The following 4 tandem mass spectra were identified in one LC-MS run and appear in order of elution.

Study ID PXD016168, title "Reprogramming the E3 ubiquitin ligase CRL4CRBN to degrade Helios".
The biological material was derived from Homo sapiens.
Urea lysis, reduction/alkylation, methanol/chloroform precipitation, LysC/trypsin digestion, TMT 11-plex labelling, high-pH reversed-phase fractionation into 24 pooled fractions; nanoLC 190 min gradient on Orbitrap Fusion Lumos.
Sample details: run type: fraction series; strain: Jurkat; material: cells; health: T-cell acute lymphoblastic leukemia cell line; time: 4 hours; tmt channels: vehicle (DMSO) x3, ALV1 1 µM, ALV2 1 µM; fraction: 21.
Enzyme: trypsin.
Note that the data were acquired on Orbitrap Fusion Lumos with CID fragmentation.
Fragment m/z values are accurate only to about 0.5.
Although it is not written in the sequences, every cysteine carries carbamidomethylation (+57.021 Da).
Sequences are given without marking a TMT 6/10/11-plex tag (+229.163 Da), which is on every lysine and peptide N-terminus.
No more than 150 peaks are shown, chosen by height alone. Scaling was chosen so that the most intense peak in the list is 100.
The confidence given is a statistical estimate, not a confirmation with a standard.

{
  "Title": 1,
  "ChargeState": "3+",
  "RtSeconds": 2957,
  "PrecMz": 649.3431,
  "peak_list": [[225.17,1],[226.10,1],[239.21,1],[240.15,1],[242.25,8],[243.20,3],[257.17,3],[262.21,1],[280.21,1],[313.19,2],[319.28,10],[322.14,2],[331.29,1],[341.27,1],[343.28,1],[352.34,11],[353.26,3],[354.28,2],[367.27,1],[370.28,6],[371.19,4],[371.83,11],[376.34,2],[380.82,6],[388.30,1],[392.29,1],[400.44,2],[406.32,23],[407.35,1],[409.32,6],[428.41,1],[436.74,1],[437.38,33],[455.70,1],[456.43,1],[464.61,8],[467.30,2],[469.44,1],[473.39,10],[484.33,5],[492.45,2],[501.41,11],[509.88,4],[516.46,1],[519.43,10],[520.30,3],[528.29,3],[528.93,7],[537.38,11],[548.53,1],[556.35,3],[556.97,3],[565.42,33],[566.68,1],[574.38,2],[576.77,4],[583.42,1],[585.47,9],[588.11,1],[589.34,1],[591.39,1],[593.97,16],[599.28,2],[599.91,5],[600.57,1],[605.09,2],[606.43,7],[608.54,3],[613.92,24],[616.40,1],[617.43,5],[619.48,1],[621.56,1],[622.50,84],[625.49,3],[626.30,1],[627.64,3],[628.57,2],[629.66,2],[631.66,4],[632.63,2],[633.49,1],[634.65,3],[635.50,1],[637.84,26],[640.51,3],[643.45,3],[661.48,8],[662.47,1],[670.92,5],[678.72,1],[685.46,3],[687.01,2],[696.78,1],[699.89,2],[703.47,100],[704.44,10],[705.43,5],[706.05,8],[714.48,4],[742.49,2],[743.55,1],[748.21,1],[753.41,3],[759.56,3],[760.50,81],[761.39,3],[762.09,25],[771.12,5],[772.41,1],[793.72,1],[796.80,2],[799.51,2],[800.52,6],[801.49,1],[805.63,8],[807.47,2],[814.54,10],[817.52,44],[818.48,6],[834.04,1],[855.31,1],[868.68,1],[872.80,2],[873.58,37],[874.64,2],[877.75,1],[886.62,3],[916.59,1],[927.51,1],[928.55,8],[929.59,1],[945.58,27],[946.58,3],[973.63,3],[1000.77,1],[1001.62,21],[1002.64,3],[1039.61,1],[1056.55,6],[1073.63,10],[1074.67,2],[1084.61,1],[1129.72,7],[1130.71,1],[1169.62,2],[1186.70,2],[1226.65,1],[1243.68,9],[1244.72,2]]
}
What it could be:
1. ENTSVLQQNPSLSGSR | 0.99
Mass error: +0.4 ppm
Interpreted peaks:
- 319.28: y3
- 406.32: y4
- 519.43: y5
- 606.43: y6
- 703.47: y7
- 352.34: y7++
- 817.52: y8
- 409.32: y8++
- 945.58: y9
- 1073.63: y10
- 537.38: y10++
- 1186.70: y11
- 593.97: y11++
- 473.39: b2
- 574.38: b3
- 661.48: b4
- 760.50: b5
- 873.58: b6
- 437.38: b6++
- 1001.62: b7
- 1129.72: b8
- 565.42: b8++
- 1243.68: b9
- 622.50: b9++
- 670.92: b10++
- 714.48: b11++
- 771.12: b12++
- 814.54: b13++
- 886.62: b15++
- 685.46: y7-H2O
- 800.52: y8-NH3
- 928.55: y9-NH3
- 742.49: b5-H2O
- 762.09: b12-H2O++
- 501.41: y5-H2O or b7++
- 407.35: y4 isotope
- 520.30: y5 isotope
- 662.47: b4 isotope
- 704.44: y7 isotope
- 743.55: b5-H2O isotope
- 761.39: b5 isotope
- 801.49: y8-NH3 isotope
- 818.48: y8 isotope
- 874.64: b6 isotope
- 929.59: y9-NH3 isotope
- 946.58: y9 isotope
- 1002.64: b7 isotope
- 1074.67: y10 isotope
- 1130.71: b8 isotope
- 1244.72: b9 isotope

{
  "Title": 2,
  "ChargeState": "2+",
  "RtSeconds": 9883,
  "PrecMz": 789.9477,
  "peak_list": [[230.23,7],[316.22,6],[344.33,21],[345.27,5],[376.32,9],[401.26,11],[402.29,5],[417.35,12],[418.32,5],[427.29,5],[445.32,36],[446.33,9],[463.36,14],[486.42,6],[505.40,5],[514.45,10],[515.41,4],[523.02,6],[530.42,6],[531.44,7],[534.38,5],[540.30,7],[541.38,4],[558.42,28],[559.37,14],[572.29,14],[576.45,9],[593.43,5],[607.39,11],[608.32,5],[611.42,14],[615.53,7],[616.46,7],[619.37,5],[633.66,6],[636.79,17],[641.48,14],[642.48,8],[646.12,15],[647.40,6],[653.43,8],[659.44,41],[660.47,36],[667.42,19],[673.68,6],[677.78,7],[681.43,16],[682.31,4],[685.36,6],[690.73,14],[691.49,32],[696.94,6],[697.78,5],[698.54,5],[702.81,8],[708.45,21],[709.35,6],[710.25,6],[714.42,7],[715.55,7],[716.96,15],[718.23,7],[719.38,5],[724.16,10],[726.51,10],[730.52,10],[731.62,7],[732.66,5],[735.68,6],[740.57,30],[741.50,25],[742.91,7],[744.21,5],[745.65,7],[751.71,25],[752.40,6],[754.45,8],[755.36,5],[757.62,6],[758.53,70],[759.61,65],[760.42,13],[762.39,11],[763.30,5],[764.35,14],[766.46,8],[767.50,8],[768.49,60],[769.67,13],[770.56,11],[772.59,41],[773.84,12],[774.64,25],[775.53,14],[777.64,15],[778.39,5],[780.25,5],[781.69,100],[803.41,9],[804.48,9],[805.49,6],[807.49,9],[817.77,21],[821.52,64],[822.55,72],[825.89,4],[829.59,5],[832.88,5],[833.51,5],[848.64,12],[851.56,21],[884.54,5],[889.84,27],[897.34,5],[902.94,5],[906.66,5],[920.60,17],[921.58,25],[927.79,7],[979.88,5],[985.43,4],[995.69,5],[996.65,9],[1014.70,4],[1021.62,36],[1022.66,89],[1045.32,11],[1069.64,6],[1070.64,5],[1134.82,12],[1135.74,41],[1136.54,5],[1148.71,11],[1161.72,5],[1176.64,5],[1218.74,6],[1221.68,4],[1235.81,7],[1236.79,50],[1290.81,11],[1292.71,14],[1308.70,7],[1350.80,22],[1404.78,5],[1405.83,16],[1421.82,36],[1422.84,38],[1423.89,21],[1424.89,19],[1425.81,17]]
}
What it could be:
1. NTITVPASFMLR | 0.99
Mass error: +0.4 ppm
Interpreted peaks:
- 653.43: y5
- 821.52: y7
- 920.60: y8
- 1021.62: y9
- 1134.82: y10
- 1235.81: y11
- 344.33: b1
- 445.32: b2
- 558.42: b3
- 659.44: b4
- 758.53: b5
- 1404.78: b11
- 401.26: y3-H2O
- 804.48: y7-NH3
- 1218.74: y11-NH3
- 427.29: b2-H2O
- 540.30: b3-H2O
- 641.48: b4-H2O
- 740.57: b5-H2O
- 995.69: b8-H2O
- 996.65: b8-NH3
- 316.22: a1
- 417.35: a2
- 530.42: a3
- 730.52: a5
- 446.33: b2 isotope
- 559.37: b3 isotope

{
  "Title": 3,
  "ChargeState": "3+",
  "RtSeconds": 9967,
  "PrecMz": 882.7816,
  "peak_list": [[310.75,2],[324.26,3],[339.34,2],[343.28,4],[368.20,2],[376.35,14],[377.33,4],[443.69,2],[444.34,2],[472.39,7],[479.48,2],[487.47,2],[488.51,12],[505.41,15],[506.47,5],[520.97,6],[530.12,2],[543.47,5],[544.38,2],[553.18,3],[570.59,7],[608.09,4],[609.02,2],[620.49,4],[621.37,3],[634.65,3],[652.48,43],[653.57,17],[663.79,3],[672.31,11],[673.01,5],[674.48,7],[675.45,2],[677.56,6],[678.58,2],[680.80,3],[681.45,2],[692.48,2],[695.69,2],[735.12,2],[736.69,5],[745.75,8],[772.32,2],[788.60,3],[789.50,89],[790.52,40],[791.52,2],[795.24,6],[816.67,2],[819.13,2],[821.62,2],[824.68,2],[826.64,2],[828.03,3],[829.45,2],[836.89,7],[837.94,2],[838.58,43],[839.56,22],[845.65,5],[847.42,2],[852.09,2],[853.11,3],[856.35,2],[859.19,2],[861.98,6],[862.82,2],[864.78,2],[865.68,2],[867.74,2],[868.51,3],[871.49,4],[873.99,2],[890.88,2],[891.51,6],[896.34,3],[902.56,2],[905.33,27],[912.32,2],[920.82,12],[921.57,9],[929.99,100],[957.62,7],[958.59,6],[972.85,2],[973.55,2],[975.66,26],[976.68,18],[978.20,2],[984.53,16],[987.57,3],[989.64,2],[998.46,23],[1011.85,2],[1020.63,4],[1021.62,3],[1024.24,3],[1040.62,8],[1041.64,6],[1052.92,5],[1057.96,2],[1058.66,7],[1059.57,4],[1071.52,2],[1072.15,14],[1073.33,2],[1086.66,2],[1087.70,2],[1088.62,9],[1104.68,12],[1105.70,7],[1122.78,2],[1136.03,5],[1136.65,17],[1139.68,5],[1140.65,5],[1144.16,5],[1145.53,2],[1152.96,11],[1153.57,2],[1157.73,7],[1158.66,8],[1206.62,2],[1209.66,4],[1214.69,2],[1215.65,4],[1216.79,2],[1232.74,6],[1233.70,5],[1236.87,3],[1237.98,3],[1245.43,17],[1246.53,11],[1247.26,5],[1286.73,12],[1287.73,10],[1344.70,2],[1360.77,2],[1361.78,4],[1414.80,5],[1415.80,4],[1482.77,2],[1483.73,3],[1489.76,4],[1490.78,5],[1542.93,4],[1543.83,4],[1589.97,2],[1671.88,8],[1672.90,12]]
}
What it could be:
1. IEAMDPATVEQQEHWFEK | 0.99
Mass error: +1.1 ppm
Interpreted peaks:
- 376.35: y1
- 505.41: y2
- 652.48: y3
- 838.58: y4
- 975.66: y5
- 488.51: y5++
- 1104.68: y6
- 1232.74: y7
- 1360.77: y8
- 1489.76: y9
- 845.65: y11++
- 1152.96: y17++
- 343.28: b1
- 472.39: b2
- 543.47: b3
- 674.48: b4
- 789.50: b5
- 1058.66: b8
- 1157.73: b9
- 1286.73: b10
- 1414.80: b11
- 1542.93: b12
- 1671.88: b13
- 905.33: b14++
- 998.46: b15++
- 1215.65: y7-NH3
- 1672.90: y11-NH3
- 868.51: b6-H2O
- 1040.62: b8-H2O
- 1139.68: b9-H2O
- 377.33: y1 isotope
- 506.47: y2 isotope
- 544.38: b3 isotope
- 653.57: y3 isotope
- 675.45: b4 isotope
- 790.52: b5 isotope
- 839.56: y4 isotope
- 976.68: y5 isotope
- 1041.64: b8-H2O isotope
- 1059.57: b8 isotope
- 1105.70: y6 isotope
- 1216.79: y7-NH3 isotope
- 1233.70: y7 isotope
- 1287.73: b10 isotope
- 1415.80: b11 isotope
- 1543.83: b12 isotope

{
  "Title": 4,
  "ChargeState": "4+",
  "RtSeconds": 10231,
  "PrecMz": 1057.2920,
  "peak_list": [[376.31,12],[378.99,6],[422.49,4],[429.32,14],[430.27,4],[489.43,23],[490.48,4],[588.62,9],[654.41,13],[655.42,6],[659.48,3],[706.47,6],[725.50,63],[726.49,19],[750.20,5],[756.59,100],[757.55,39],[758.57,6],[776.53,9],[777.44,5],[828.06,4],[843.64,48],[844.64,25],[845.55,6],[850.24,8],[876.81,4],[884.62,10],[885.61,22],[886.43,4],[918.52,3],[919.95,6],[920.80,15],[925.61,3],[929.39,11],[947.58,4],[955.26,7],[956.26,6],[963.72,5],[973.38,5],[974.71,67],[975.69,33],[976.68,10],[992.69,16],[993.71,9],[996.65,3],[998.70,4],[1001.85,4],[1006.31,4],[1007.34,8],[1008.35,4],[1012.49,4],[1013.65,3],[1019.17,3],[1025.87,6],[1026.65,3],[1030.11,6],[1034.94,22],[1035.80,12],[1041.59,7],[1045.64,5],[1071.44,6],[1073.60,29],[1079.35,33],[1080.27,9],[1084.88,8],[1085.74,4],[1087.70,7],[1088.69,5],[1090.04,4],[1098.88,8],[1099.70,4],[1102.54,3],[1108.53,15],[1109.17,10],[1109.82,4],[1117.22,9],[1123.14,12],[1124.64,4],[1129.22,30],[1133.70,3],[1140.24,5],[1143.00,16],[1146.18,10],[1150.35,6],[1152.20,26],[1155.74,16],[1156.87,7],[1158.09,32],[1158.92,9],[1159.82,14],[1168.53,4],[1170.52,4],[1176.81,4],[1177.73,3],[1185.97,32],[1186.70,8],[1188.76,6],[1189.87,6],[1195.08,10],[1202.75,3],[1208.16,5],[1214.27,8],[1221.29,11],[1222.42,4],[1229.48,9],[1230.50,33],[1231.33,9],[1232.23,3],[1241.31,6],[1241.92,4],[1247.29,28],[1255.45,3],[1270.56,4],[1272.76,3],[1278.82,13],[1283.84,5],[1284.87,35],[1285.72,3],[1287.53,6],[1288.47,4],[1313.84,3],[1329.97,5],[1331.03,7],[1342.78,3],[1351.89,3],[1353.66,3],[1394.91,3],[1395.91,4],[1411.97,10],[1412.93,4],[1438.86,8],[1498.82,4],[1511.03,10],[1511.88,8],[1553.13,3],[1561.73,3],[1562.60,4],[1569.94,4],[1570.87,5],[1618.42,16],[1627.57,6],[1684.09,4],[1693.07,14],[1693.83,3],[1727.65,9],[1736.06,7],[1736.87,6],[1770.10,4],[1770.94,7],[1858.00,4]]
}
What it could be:
1. AQPGAAPGIYQQSAEASSSQGTAANSQSYTIMSPAVLK | 0.99
Mass error: +0.5 ppm
Interpreted peaks:
- 376.31: y1
- 489.43: y2
- 588.62: y3
- 659.48: y4
- 756.59: y5
- 843.64: y6
- 974.71: y7
- 1087.70: y8
- 1188.76: y9
- 1351.89: y10
- 1438.86: y11
- 884.62: y14++
- 1185.97: y21++
- 1229.48: y22++
- 429.32: b2
- 654.41: b5
- 725.50: b6
- 992.69: b9
- 1155.74: b10
- 1283.84: b11
- 1411.97: b12
- 1498.82: b13
- 1569.94: b14
- 850.24: b15++
- 1770.10: b16
- 885.61: b16++
- 1108.53: b21++
- 1195.08: b23++
- 1230.50: b24++
- 1221.29: b24-H2O++
- 1511.03: b29-H2O++
- 430.27: b2 isotope
- 490.48: y2 isotope
- 655.42: b5 isotope
- 726.49: b6 isotope
- 757.55: y5 isotope
- 844.64: y6 isotope
- 975.69: y7 isotope
- 993.71: b9 isotope
- 1088.69: y8 isotope
- 1156.87: b10 isotope
- 1412.93: b12 isotope